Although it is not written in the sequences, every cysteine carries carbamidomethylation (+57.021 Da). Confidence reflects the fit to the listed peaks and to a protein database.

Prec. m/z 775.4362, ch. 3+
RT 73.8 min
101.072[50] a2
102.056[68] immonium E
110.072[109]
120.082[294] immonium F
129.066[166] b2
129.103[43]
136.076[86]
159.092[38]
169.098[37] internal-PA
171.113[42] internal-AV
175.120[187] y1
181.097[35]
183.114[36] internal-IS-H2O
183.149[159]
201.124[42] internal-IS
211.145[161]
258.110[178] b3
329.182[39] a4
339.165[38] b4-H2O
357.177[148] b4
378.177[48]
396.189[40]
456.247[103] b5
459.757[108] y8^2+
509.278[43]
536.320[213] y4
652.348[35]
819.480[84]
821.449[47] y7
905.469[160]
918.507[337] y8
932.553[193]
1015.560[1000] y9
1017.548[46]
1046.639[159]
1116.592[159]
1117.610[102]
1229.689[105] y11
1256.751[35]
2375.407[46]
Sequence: GAEVVLISGPTAITPPAVDTFIR
Confidence: 0.99
Chemical formula: C106H174N26O32
Error: +3.4 ppm
Share of listed intensity explained: 65%
Order taken from the database: G1-A2, L6-A12, I13-T14, A17-D19, T20-I22

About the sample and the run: Experimental condition: material: cell pellet. The sample was digested using trypsin. Source instrument: Q Exactive.